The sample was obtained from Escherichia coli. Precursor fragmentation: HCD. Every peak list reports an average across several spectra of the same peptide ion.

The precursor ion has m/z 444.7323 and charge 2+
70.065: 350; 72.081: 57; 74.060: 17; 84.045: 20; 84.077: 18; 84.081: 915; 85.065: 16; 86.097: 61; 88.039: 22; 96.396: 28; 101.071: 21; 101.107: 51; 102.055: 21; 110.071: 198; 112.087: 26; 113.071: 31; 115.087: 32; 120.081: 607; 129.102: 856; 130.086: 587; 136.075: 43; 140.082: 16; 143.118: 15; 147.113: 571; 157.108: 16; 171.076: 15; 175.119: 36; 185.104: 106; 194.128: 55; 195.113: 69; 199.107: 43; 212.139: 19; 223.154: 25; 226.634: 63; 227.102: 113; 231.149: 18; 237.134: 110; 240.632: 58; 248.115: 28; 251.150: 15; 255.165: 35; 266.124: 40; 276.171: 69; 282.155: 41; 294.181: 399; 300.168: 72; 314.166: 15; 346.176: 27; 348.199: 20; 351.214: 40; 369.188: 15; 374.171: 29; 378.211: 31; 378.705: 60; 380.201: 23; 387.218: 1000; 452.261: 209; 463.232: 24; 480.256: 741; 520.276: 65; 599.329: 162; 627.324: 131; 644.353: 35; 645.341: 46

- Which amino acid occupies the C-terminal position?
  Lysine [K].

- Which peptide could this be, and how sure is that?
  DPRPEFK
Confidence: 0.98
Runners-up: -

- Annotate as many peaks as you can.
  70.065	immonium P
84.045	immonium E-H2O
84.081	immonium K-NH3
88.039	a1
101.107	immonium K
102.055	immonium E
112.087	immonium R-NH3
120.081	immonium F
129.102	y1-H2O
130.086	y1-NH3
147.113	y1
199.107	int. PE-CO
227.102	int. PE
276.171	y2-H2O
294.181	y2
351.214	int. PRP
369.188	b3
374.171	int. PEF
378.211	y6-H2O++
378.705	y6-NH3++
387.218	y6++
480.256	int. PRPE
520.276	y4
627.324	int. PRPEF

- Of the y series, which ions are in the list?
  y1, y2, y4 and y6.

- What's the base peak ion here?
  m/z 387.218 is identified as y6++, representing the last 6 residues (PRPEFK), charge 2+.

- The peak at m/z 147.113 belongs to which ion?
  The peak at m/z 147.113 comes from y1, that is, the last residue (K), charge 1+.